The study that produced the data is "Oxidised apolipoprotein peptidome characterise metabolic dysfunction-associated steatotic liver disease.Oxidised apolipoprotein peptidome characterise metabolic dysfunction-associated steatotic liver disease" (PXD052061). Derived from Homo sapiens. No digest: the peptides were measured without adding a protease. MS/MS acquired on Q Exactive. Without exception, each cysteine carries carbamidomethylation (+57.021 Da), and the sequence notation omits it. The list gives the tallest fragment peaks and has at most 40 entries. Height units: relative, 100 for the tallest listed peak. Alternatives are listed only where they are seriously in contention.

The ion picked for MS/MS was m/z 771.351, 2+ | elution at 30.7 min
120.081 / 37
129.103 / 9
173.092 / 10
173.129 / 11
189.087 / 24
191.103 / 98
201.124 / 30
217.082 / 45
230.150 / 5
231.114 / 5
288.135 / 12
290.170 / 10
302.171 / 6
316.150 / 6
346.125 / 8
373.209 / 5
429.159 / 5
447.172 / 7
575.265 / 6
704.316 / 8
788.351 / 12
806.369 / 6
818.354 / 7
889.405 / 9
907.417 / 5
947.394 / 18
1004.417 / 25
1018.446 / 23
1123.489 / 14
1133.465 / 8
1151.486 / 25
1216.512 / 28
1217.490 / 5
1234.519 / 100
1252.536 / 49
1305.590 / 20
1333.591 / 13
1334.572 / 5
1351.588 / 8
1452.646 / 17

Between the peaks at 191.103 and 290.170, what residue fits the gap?
gap=99.067; residue=valine (V); residue mass=99.068

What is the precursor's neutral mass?
Applying (m/z − 1.00728) × 2 yields 1540.687 Da.

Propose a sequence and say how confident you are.
SEETKENEGFTVTA
Reliability: confident
Alternatives: -

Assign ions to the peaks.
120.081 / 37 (immonium F)
129.103 / 9 (?)
173.092 / 10 (y(2)-H2O)
173.129 / 11 (TV-CO internal)
189.087 / 24 (a(2))
191.103 / 98 (y(2))
201.124 / 30 (TV internal)
217.082 / 45 (b(2))
230.150 / 5 (TK internal)
231.114 / 5 (?)
288.135 / 12 (?)
290.170 / 10 (y(3))
302.171 / 6 (TVT internal)
316.150 / 6 (?)
346.125 / 8 (b(3))
373.209 / 5 (y(4)-H2O)
429.159 / 5 (b(4)-H2O)
447.172 / 7 (b(4))
575.265 / 6 (b(5))
704.316 / 8 (b(6))
788.351 / 12 (?)
806.369 / 6 (?)
818.354 / 7 (b(7))
889.405 / 9 (?)
907.417 / 5 (?)
947.394 / 18 (b(8))
1004.417 / 25 (b(9))
1018.446 / 23 (?)
1123.489 / 14 (a(10))
1133.465 / 8 (b(10)-H2O)
1151.486 / 25 (b(10))
1216.512 / 28 (?)
1217.490 / 5 (?)
1234.519 / 100 (b(11)-H2O)
1252.536 / 49 (b(11))
1305.590 / 20 (?)
1333.591 / 13 (b(12)-H2O)
1334.572 / 5 (b(12)-NH3)
1351.588 / 8 (?)
1452.646 / 17 (b(13))

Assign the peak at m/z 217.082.
The peak at m/z 217.082 is b(2): the first 2 residues (SE), charge 1+.

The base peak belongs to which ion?
That peak, m/z 1234.519, is b(11)-H2O: the first 11 residues (SEETKENEGFT), charge 1+ after loss of water.